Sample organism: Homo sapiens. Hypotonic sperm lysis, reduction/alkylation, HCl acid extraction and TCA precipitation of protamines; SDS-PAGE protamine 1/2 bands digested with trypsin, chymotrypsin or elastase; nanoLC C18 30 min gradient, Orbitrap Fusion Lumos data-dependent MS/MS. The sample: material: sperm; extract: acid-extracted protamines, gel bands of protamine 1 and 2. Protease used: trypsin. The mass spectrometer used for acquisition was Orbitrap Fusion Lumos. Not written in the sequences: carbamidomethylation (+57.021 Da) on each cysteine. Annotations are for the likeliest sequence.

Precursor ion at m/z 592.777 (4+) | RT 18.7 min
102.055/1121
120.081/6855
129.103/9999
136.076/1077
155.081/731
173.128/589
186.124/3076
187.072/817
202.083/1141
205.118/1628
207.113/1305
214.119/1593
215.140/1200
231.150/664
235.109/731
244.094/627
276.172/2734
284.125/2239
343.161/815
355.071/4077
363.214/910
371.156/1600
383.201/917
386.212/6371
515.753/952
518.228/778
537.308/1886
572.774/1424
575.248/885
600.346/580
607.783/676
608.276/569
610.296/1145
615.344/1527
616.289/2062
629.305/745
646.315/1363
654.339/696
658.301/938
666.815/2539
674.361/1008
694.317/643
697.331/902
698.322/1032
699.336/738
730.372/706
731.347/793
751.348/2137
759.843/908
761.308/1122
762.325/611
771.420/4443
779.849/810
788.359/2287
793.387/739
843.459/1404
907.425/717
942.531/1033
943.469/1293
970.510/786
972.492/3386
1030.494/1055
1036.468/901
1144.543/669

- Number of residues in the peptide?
  23 residues long.

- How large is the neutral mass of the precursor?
  Applying (m/z − 1.00728) × 4 yields 2367.079 Da.

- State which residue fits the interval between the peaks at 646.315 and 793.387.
  Subtraction gives 147.072, which matches the residue mass of phenylalanine (F) (147.068).

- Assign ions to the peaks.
  205.118 -> y(2) | 537.308 -> y(5) | 674.361 -> y(6) | 771.420 -> y(7) | 386.212 -> y(7)²⁺ | 943.469 -> y(9) | 1030.494 -> y(10) | 515.753 -> y(10)²⁺ | 1144.543 -> y(11) | 572.774 -> y(11)²⁺ | 616.289 -> y(12)²⁺ | 666.815 -> y(13)²⁺ | 731.347 -> y(14)²⁺ | 759.843 -> y(15)²⁺ | 788.359 -> y(16)²⁺ | 698.322 -> y(21)³⁺ | 276.172 -> b(2) | 646.315 -> b(6) | 793.387 -> b(7) | 907.425 -> b(9) | 1036.468 -> b(10) | 607.783 -> y(12)-NH3²⁺ | 658.301 -> y(13)-NH3²⁺ | 779.849 -> y(16)-NH3²⁺ | 207.113 -> b(4)-NH3²⁺ | 629.305 -> b(6)-NH3 | 155.081 -> int. PG | 186.124 -> int. KG | 187.072 -> int. GE | 202.083 -> int. SN | 235.109 -> int. SF | 244.094 -> int. GGE | 284.125 -> int. PGE | 363.214 -> int. PHK | 371.156 -> int. PGES | 518.228 -> int. PGESF | 575.248 -> int. PGESFG | 654.339 -> int. PHKGFS | 102.055 -> E immonium | 120.081 -> F immonium

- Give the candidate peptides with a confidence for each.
  FKPGESFGGETSNSGDPHKGFSV
ID confidence: 98%